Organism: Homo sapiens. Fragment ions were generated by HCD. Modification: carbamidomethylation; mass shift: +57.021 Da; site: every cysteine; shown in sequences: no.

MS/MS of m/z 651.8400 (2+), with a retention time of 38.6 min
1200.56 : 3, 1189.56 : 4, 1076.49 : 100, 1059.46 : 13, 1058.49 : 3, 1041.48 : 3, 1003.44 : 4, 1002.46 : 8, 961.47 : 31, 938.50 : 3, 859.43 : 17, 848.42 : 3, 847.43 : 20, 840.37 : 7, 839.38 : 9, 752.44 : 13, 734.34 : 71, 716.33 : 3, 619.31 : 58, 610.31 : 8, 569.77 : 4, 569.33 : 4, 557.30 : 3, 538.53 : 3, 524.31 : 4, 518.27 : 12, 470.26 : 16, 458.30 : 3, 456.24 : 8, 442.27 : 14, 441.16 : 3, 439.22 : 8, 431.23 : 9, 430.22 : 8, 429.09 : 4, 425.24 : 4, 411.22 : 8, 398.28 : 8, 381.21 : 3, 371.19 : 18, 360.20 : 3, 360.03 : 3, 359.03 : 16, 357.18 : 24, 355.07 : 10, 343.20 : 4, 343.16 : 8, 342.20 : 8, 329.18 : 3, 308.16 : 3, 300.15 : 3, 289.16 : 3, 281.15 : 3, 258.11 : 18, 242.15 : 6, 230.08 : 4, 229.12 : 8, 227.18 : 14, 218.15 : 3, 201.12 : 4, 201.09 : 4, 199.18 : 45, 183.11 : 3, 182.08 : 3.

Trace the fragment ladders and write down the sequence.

For the precursor at m/z 651.8400 in charge state 2+, the neutral mass is 1301.665 Da.

y series, C-terminal residue first, counted from water plus a proton (19.018):
y2 289.16: +270.14 = perhaps N + R (order unknown)
y3 360.20: +71.04 = A
y4 431.23: +71.03 = A
y5 518.27: +87.04 = S
y6 619.31: +101.04 = T
y7 734.34: +115.03 = D
y8 847.43: +113.09 = L/I
y9 961.47: +114.04 = N
y10 1076.49: +115.02 = D
Last y ion to MH+: 226.18 = possibly L/I + L/I

b ions, from the N-terminus, starting at a proton (1.007):
b2 227.18: +226.17 = possibly L/I + L/I
b3 342.20: +115.02 = D
b4 456.24: +114.04 = N
b5 569.33: +113.09 = L/I

The steps fix [gap 226.17]DNLDTSAA[gap 270.14], where a mass stands for residues that they leave open. L is written for L/I.

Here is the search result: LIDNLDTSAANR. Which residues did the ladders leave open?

- LI: calculated 226.168, observed 226.17
- NR: calculated 270.144, observed 270.14
Whole peptide: calculated 1301.658 Da, measured 1301.665.

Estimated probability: 99%
Fragment annotation: a2 (199.18), int. ID-CO (201.12), b2 (227.18), int. ID (229.12), int. DN (230.08), y2 (289.16), b3 (342.20), int. IDN (343.16), y3 (360.20), y4 (431.23), b4-NH3 (439.22), b4 (456.24), y5 (518.27), b5 (569.33), y6 (619.31), y7-H2O (716.33), y7 (734.34), y8 (847.43), y9 (961.47), y10-H2O (1058.49), y10-NH3 (1059.46), y10 (1076.49)